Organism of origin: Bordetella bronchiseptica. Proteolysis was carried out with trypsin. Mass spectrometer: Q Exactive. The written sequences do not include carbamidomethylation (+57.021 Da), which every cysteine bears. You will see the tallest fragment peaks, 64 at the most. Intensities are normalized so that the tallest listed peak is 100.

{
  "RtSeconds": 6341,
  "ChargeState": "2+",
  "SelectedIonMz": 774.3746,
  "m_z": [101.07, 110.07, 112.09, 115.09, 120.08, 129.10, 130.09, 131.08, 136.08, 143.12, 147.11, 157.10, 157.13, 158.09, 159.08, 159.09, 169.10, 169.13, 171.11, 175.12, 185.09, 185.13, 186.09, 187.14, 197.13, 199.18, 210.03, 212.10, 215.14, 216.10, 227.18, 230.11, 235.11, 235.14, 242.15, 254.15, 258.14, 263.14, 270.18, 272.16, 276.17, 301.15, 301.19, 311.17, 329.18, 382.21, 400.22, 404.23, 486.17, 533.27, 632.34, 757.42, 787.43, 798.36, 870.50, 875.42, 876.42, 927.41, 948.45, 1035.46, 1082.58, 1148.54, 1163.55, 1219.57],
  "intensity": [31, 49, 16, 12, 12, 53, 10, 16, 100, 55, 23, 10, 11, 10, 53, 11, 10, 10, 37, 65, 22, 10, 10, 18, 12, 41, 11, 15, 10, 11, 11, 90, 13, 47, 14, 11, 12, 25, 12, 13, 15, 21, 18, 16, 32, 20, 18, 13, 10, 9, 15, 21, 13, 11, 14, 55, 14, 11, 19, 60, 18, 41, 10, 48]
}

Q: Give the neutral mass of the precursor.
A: Applying (m/z − 1.00728) × 2 yields 1546.735 Da.

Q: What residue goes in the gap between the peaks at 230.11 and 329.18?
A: Between the peaks lies a gap of 99.07, matching valine (V), for which the residue mass is 99.07.

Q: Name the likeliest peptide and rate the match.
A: SAAVALCGGEVEAGTR [almost certain]

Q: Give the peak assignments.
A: 112.09: immonium R-NH3, 131.08: a2, 158.09: y1-NH3, 159.08: b2, 175.12: y1, 212.10: b3-H2O, 230.11: b3, 242.15: AAV internal, 276.17: y2, 301.19: a4, 311.17: b4-H2O, 329.18: b4, 382.21: b5-H2O, 400.22: b5, 404.23: y4, 533.27: y5, 632.34: y6, 875.42: y9, 1035.46: y10, 1148.54: y11, 1219.57: y12

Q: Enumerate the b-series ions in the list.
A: b2, b3, b4 and b5.